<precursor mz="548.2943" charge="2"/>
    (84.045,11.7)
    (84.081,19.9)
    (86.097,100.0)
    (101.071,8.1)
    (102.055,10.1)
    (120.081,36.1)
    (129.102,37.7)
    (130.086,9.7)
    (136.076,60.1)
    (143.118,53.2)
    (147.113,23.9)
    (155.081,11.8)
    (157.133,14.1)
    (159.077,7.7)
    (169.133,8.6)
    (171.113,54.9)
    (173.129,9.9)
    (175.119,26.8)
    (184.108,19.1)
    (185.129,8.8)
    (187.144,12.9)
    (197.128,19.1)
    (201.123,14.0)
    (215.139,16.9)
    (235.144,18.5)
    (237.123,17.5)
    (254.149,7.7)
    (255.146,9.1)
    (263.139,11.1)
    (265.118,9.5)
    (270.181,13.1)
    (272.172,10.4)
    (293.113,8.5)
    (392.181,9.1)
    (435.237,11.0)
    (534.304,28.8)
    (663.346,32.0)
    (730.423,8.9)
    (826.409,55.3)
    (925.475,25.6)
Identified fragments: 175.12 (y1), 272.17 (y2), 435.24 (y3), 534.30 (y4), 663.35 (y5), 826.41 (y6), 925.48 (y7), 171.11 (b2), 270.18 (b3), 255.15 (y2-NH3), 143.12 (a2), 235.14 (internal VY-CO), 263.14 (internal VY), 265.12 (internal YQ(deam)-CO), 293.11 (internal YQ(deam)), 392.18 (internal VYQ(deam)), 136.08 (imm(Y))
What it could be:
- AVVYQ(deam)VYPR (0.99)
PTMs: deamidation on Q5
Molecular formula: C52H78N12O14
Calculated mass: 1094.5760 Da
Precursor mass error: -1.8 ppm
Bond coverage: 7 of 8
Measured neutral mass: 1094.574 Da
Residues the ladder does not order: A1-V2

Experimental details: The protease used was trypsin. Mass spectrometer Q Exactive Plus, fragmentation HCD.